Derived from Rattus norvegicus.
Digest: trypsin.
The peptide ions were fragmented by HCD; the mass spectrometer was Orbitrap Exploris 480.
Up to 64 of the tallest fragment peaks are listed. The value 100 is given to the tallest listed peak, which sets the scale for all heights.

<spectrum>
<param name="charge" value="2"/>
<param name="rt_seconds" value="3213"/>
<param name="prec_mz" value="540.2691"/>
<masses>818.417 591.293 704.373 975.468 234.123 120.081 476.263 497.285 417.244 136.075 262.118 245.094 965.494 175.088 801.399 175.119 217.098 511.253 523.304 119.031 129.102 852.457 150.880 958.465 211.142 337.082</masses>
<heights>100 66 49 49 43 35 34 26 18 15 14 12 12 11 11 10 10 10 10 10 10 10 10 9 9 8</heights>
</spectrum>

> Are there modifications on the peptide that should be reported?
Yes, the following: propionamide on C5.

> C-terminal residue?
Residue: arginine (R).

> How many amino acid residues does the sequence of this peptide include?
A total of 8 residues.

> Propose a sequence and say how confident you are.
NFNIC[Propionamide]LER
Chance of being right: 90%

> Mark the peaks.
120.081 -> immonium F, 175.119 -> y1, 234.123 -> a2, 245.094 -> b2-NH3, 262.118 -> b2, 417.244 -> y3, 591.293 -> y4, 704.373 -> y5, 801.399 -> y6-NH3, 818.417 -> y6, 965.494 -> y7

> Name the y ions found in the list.
y1, y3, y4, y5, y6 and y7.

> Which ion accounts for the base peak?
Peak m/z 818.417 -> y6: the last 6 residues (NICLER), charge 1+.

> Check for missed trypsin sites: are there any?
It has none.